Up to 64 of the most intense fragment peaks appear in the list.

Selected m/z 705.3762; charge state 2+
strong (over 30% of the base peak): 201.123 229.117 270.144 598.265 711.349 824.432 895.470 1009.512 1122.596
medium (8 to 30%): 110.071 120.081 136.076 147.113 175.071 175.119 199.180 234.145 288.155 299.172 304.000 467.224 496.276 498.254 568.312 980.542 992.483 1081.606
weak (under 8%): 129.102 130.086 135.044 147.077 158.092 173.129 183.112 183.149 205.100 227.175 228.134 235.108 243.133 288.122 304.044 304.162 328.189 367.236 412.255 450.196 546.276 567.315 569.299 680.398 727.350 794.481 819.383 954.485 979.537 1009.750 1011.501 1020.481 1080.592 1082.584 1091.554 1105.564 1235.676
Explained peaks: 175.12: y1 +R; 304.16: y2 +E; 467.22: y3 +Y; 598.27: y4 +M; 711.35: y5 +L; 824.43: y6 +L; 895.47: y7 +A; 1009.51: y8 +N; 1122.60: y9 +L; 1235.68: y10 +L; 175.07: b2 +SS; 288.16: b3 +L; 158.09: y1-17; 450.20: y3-17; 992.48: y8-17; 1105.56: y9-17; 270.14: b3-18; 498.25: b5-17; 568.31: b6-18; 794.48: b8-18; 147.08: a2; 173.13: int SL-28; 183.11: int SL-18; 199.18: int LL-28; 201.12: int SL; 227.18: int LL; 228.13: int LN; 299.17: int LNA; 412.26: int LLNA; 136.08: imm Y
Top candidate: SSLLNALLMYER
Certainty: 99%
Chemical formula: C62H104N16O19S
Precursor mass error: -0.4 ppm
Bonds covered: 10 of 11
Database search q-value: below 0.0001
Observed mass: 1408.738 Da
Order not shown by the fragments: none
Probable second peptide in the scan: DLVTGELIAYVSK [z=2] - 147.11: y1; 229.12: b2; 234.15: y2; 328.19: b3; 496.28: y4; 567.32: y5; 680.40: y6; 1080.59: y10

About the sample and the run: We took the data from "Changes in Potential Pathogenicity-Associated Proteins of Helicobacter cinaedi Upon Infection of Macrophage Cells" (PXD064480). The specimen is from Helicobacter cinaedi CCUG 18818 = ATCC BAA-847. Experimental condition: strain: ATCC BAA-847. Proteolysis: trypsin. Source instrument: Q Exactive HF.